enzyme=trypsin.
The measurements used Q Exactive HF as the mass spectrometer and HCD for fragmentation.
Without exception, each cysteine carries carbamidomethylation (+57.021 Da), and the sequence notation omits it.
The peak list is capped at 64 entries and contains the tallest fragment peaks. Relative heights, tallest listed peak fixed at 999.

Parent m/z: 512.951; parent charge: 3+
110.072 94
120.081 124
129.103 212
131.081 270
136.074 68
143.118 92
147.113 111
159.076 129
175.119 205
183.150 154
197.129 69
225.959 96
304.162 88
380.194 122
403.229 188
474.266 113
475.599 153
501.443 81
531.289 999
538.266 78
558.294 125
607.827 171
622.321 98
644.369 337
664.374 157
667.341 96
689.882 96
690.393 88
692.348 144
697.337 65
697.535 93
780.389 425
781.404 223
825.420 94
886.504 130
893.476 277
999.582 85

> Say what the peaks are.
175.119 y1
304.162 y2
403.229 y3
474.266 y4
531.289 y5
644.369 y6
886.504 y8
999.582 y9
689.882 y12^2
159.076 b2
538.266 b5
780.389 b7
893.476 b8
131.081 a2
380.194 int. LEH
110.072 imm H

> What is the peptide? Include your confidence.
* SALEHLELLGAVER, probability 0.99

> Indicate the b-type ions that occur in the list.
b2, b5, b7 and b8.

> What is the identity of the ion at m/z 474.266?
m/z 474.266 corresponds to y4, i.e. the last 4 residues (AVER), charge 1+.

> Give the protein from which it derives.
ATP-dependent RNA helicase DHX33 (dhx33, A0A2U9B9K2), residues 444 to 457.

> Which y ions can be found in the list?
y1, y2, y3, y4, y5, y6, y8, y9 and y12.